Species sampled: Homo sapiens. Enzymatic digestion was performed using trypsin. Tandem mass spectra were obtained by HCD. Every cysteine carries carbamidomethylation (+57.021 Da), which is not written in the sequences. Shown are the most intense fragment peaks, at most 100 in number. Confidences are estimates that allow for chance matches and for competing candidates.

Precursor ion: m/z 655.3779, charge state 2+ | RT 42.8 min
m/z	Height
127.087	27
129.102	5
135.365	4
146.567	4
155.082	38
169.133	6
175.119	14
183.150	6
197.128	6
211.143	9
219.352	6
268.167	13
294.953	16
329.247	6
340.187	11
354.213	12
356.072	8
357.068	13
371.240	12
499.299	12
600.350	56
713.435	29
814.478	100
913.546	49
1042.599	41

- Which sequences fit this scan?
  GPLEVTLTQPVR, probability 99%

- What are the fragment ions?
  127.09 → a2
155.08 → b2
169.13 → internal PV-CO
175.12 → y1
183.15 → internal PL-CO
197.13 → internal PV
211.14 → internal PL
268.17 → b3
340.19 → internal PLE
354.21 → y3-NH3
371.24 → y3
499.30 → y4
600.35 → y5
713.44 → y6
814.48 → y7
913.55 → y8
1042.60 → y9